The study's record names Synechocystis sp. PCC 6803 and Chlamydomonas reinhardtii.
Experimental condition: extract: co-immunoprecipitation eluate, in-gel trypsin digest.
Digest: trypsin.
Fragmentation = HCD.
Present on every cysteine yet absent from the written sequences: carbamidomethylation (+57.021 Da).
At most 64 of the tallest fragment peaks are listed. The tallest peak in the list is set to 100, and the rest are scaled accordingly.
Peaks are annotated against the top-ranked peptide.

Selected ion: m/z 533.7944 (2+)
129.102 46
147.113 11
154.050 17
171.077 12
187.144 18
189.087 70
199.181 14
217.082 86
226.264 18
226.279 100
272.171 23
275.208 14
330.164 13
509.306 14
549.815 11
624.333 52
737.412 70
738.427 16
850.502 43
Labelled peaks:
  147.11 y1 +K
  275.21 y2 +K
  509.31 y4 +AY
  624.33 y5 +D
  737.41 y6 +L
  850.50 y7 +I
  217.08 b2 +SE
  330.16 b3 +I
  129.10 y1-H2O
  189.09 a2
Possible peptides:
1) SEILDAYKK - 0.99
Modified residues: none
Molecular formula: C48H79N11O16
Precursor error: +3.4 ppm
Intensity explained: 65%
Protein: Small ribosomal subunit protein uS7c (rps7, P48267)
Location: 123-131
Organism: Chlamydomonas reinhardtii
Residues whose order the peaks leave open: S1-E2, A6-Y7